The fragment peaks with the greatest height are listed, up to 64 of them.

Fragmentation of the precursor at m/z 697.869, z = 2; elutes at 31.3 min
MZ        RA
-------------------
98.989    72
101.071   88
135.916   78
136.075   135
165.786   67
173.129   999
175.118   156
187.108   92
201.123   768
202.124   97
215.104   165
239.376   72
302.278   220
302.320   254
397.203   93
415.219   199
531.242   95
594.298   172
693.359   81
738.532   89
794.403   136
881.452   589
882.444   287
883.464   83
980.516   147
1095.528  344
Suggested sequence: SLVDVSTVQQYR, 0.99
Chemical formula: C60H99N17O21
Bonds covered: 8 of 11
Measured neutral mass: 1393.723 Da
Order not shown by the fragments: S1-L2, Q9-Y11
Labelled peaks: y1 175.118 | y4 594.298 | y5 693.359 | y6 794.403 | y7 881.452 | y8 980.516 | y9 1095.528 | b2 201.123 | b4 415.219 | b4-H2O 397.203 | a2 173.129 | VS internal 187.108 | VD internal 215.104 | imm Q 101.071 | imm Y 136.075 | b2 isotope 202.124

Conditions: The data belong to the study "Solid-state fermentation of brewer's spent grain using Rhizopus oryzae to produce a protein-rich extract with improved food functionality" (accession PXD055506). Species listed for the study: Hordeum vulgare and Rhizopus arrhizus. Brewer's spent grain, a brewing side stream, was fermented in solid state with the edible fungus Rhizopus oryzae to make a protein-rich extract for food use. Proteomics characterised the protein composition of raw and fermented spent grain and of protein extracts made from fermented and non-fermented grain, including different fermentation times. Recorded for this sample: treatment: solid-state fermentation with Rhizopus oryzae; material: brewer's spent grain. Digest: trypsin. The fragmentation method was HCD, and the measurements were made on Q Exactive HF.